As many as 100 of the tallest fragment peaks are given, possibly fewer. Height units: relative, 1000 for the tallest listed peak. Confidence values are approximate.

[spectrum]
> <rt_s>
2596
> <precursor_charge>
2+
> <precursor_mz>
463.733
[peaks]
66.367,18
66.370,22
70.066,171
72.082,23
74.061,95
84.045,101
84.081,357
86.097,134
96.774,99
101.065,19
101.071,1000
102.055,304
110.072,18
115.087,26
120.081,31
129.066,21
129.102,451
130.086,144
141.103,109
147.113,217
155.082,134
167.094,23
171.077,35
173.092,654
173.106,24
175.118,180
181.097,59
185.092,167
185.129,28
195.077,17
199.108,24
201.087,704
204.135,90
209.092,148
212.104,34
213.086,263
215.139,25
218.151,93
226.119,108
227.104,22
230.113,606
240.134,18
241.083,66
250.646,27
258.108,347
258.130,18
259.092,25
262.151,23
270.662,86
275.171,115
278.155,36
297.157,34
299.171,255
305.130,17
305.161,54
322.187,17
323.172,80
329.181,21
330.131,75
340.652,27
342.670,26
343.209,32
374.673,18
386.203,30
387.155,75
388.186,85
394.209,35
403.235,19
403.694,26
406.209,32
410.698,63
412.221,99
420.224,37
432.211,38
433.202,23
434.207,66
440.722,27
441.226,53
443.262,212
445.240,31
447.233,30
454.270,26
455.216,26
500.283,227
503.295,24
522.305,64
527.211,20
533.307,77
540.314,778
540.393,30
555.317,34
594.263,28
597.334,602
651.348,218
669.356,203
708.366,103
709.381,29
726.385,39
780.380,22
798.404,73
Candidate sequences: {"[+57.0215]-AEEPPQAK": "65%"}
Peak identities:
y1: 147.113
y2: 218.151
y4: 443.262
y5: 540.314
y5^2: 270.662
y6: 669.356
y7: 798.404
b1: 129.066
b2: 258.108
b3: 387.155
y1-H2O: 129.102
y1-NH3: 130.086
y3-NH3: 329.181
y5-NH3^2: 262.151
y6-H2O: 651.348
y7-H2O: 780.380
a1: 101.071
a2: 230.113
prec-NH3^2: 455.216
int. PQA: 297.157
int. PPQ: 323.172
int. PPQA: 394.209
immonium P: 70.066
immonium E-H2O: 84.045
immonium K-NH3: 84.081
immonium E: 102.055

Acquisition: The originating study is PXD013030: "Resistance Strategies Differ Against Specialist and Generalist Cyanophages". The sample: organism: Synechococcus; treatment: cyanophage infection. enzyme=trypsin. Peptides were fragmented with HCD and the spectra were recorded on Q Exactive.